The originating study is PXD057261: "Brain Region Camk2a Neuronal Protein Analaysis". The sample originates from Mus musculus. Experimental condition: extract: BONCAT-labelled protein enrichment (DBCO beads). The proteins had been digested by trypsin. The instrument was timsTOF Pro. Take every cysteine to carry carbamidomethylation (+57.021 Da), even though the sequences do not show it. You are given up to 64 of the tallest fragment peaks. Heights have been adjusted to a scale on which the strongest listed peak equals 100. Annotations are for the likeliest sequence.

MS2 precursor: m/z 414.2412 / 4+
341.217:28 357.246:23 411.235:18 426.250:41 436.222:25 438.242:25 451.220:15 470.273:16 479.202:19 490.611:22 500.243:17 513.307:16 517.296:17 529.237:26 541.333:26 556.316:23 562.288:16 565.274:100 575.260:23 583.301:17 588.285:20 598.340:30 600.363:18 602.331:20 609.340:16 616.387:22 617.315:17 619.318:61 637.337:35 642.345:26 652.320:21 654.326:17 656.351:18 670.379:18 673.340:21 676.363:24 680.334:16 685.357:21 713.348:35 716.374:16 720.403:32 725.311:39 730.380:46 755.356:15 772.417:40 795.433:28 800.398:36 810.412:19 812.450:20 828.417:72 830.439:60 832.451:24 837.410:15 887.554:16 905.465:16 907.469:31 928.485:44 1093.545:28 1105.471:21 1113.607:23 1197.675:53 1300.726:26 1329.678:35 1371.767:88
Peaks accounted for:
357.25: y3 +PLK
541.33: y5 +PS
1300.73: y11
1371.77: y12 +A
1113.61: b10
598.34: y10-H2O^2
Peptide candidates:
#1 GKPASRPQYKPSPLK, probability 90%
PTMs: none
Calculated mass: 1652.9362 Da
Explained intensity: 12%
Bond coverage: 4 of 14
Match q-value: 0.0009
Protein: Zinc finger C2HC domain-containing protein 1A (Zc2hc1a, Q8BJH1)
Protein's organism: Mus musculus
Order not fixed by the main ion series: G1-P3, S5-K10, P11-S12, P13-K15